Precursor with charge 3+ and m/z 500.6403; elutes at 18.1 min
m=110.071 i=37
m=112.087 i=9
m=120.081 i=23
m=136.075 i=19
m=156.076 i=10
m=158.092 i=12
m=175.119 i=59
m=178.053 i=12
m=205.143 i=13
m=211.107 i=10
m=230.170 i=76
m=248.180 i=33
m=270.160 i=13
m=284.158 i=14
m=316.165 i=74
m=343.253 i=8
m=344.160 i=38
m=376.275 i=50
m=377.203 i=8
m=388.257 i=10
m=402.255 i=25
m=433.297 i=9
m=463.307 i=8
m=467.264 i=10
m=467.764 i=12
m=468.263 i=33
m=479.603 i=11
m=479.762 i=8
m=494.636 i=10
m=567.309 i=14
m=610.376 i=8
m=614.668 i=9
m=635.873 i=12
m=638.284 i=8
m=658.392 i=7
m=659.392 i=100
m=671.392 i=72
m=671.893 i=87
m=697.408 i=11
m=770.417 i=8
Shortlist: {"(tmt)-K(tmt)SESSFK(tmt)": "90%"}
Modifications: a TMT 6/10/11-plex tag on the N-terminus, a TMT 6/10/11-plex tag on K1 and a TMT 6/10/11-plex tag on K7; Molecular formula: C59[13C]12H117N12[15N]3O19; Theoretical neutral mass: 1498.8964 Da; Bonds covered: 3 of 6; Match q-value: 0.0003; From protein: 1-deoxy-D-xylulose-5-phosphate synthase (dxs, A0ABX6NLU3); Protein positions: 227-233; Taxon: Oceanidesulfovibrio marinus
Interpreted peaks:
- 376.275: y1 +K(tmt)
- 610.376: y3 +SF
- 697.408: y4 +S
- 402.255: b3²⁺ +(tmt)-K(tmt)SE
- 494.636: prec-H2O³⁺
- 120.081: immonium F
- 230.170: intact tag

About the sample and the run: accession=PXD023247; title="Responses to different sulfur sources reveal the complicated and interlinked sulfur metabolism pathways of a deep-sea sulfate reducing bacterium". The sample under study is from Oceanidesulfovibrio marinus. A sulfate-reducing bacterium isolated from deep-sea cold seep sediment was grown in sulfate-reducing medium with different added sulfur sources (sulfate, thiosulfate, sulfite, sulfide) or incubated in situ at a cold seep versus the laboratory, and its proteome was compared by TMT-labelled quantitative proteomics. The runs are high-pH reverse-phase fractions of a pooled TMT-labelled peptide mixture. The sample: run type: fraction series; strain: CS1; material: cells. The protein sample was treated with trypsin for digestion. Fragmentation was carried out by HCD, with Q Exactive Plus as the instrument.